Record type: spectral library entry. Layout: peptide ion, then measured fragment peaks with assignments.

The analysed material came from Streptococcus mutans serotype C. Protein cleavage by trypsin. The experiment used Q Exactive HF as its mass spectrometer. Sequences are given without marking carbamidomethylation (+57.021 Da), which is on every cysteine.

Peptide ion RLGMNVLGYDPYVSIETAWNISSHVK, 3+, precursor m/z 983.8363
233.129(13%)
336.119(7%) internal GYD
360.192(9%) internal PYV
429.212(7%)
557.303(24%) y5+
608.812(9%) b11++
671.366(26%) b6+
688.349(8%)
759.378(10%)
784.445(42%) b7+
785.438(13%)
841.467(8%) b8+
970.508(25%) y8+
988.453(11%)
1004.535(13%) b9+
1005.512(21%)
1041.541(20%) y9+
1119.562(100%) b10+
1142.580(31%) y10+
1234.596(12%)
1253.623(11%) y11-H2O+
1271.621(29%) y11+
1351.688(9%)
1379.660(29%) b12+
1384.695(11%) y12+
1471.734(36%) y13+
1478.740(12%) b13+
1479.723(10%)
1566.747(9%)
How sure: confident, 99%

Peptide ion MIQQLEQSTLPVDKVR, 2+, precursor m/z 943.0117
175.119(18%) y1+
217.136(42%) a2+
239.114(10%)
240.099(19%)
242.149(7%) internal IQ
245.133(9%) b2+
257.122(34%) internal QQ
353.183(19%) internal QLE-H2O
370.208(7%) internal IQQ
371.190(7%) internal QLE
373.190(39%) b3+
390.215(7%)
402.282(56%) y3+
484.220(8%) b4-NH3+
501.247(26%) b4+
517.312(6%) y4+
614.329(11%) b5+
713.429(100%) y6+
743.378(6%) b6+
812.444(10%) y14-NH3++
826.516(21%) y7+
927.559(29%) y8+
1014.601(49%) y9+
1015.590(9%)
1125.622(19%) y10-NH3+
1142.658(39%) y10+
1253.667(10%) y11-H2O+
1271.695(84%) y11+
1384.786(49%) y12+
1385.756(14%)
1495.810(9%) y13-NH3+
1512.818(25%) y13+
How sure: confident, 99%

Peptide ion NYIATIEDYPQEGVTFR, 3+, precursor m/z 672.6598
145.098(8%) internal AT-CO
147.113(16%)
157.134(7%) internal IA-CO
159.092(15%)
173.092(10%) internal AT
173.129(16%) internal VT-CO
175.119(14%) y1+
185.129(8%) internal IA
187.144(12%) internal TI-CO
200.139(8%)
201.124(10%) internal VT
215.139(10%) internal TI
226.118(29%) internal PQ
226.155(14%)
228.135(9%)
231.124(16%)
233.093(10%)
233.165(13%)
239.149(14%)
240.132(12%)
244.165(56%)
249.124(7%) internal TF
250.118(50%) a2+
268.165(13%)
278.113(30%) b2+
285.134(11%)
311.172(8%)
355.162(11%) internal PQE
384.225(19%)
391.196(32%) b3+
402.235(9%)
423.234(13%) y3+
428.285(12%)
458.730(9%) y8-NH3++
462.237(7%) b4+
467.242(24%) y8++
511.254(8%) internal PQEGV
545.266(14%) b5-H2O+
579.323(48%) y5+
599.297(7%)
632.368(8%)
641.341(7%)
657.690(7%)
658.358(12%) b6-H2O+
684.362(8%)
696.342(7%)
697.336(11%)
700.396(12%)
708.366(49%) y6+
734.385(7%)
771.438(13%)
783.402(8%)
810.427(11%)
819.402(13%) y7-NH3+
836.428(32%) y7+
898.440(9%)
922.507(7%)
923.515(12%)
924.499(10%)
933.478(100%) y8+
1014.559(7%)
1096.538(17%) y9+
1211.572(15%) y10+
1340.617(12%) y11+
How sure: confident, 99%

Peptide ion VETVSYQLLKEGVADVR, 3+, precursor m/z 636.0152
136.076(18%) imm(Y)
147.113(10%)
157.134(5%)
173.128(21%)
175.120(14%) y1+
176.108(5%)
183.113(4%)
183.149(4%)
185.128(6%)
200.104(4%)
201.088(5%)
201.123(64%) a2+
212.102(4%)
213.087(4%)
214.156(4%)
217.157(23%)
221.128(4%)
223.108(3%) internal SY-CO
229.118(39%) b2+
240.098(5%)
251.102(4%) internal SY
258.145(11%) internal KE
274.187(100%) y2+
276.155(4%)
288.156(4%) internal TVS
292.130(11%) internal YQ
296.158(4%)
300.192(4%)
303.700(4%)
312.154(13%) b3-H2O+
367.199(5%)
379.160(6%) internal SYQ
384.225(4%)
405.211(4%) internal YQL
460.255(4%) y4+
474.233(4%)
519.240(5%)
529.276(4%)
530.263(4%)
547.294(4%)
600.302(4%)
616.340(20%) y6+
620.292(14%)
621.288(4%)
623.337(6%)
660.368(11%)
733.374(11%)
739.406(18%) y13++
745.382(25%) y7+
792.379(5%)
839.453(17%) y15++
839.955(20%) y15++ isotope
840.442(11%)
848.395(17%)
862.457(4%)
873.480(31%) y8+
904.479(5%)
919.442(19%)
986.563(32%) y9+
1030.477(5%)
1099.647(18%) y10+
1100.628(4%)
1227.689(6%) y11+
1245.676(5%)
How sure: confident, 99%

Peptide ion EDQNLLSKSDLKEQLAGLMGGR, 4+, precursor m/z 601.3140
175.119(18%) y1+
181.061(13%)
185.164(20%)
197.128(4%)
199.071(11%)
200.139(10%) internal NL-CO
210.603(3%) y4++
213.159(5%)
216.135(5%) internal SK
217.210(18%)
226.083(11%)
226.156(3%)
227.066(19%) b2-H2O+
228.135(4%) internal NL
240.098(5%) internal EQ-H2O
242.151(4%) internal QL
243.109(4%) internal QN
243.137(3%)
244.093(13%) internal DQ
258.109(3%) internal EQ
272.135(5%) y3-NH3+
289.161(49%) y3+
303.702(3%)
355.126(16%) b3-H2O+
403.175(9%) y4-NH3+
413.250(11%)
418.194(3%) internal SKSD
420.201(80%) y4+
420.262(4%)
424.148(8%)
441.172(5%)
452.143(9%)
469.170(23%) b4-H2O+
486.300(9%)
531.277(4%)
533.288(13%) y5+
555.264(4%)
565.228(4%)
582.252(28%) b5-H2O+
590.307(100%) y6+
594.347(3%)
661.344(58%) y7+
737.885(10%) y14++
774.430(20%) y8+
775.423(4%)
825.493(8%)
826.498(9%)
845.446(5%) y16++
846.439(5%)
885.464(3%) y9-NH3+
902.482(15%) y9+
916.463(6%)
1013.547(3%)
1029.548(11%)
1031.525(16%) y10+
1038.492(4%)
1100.600(4%)
1142.631(3%)
1157.604(4%)
1225.607(8%) b11-H2O+
1242.630(3%)
1270.681(5%)
1363.517(9%)
1364.541(4%)
How sure: confident, 99%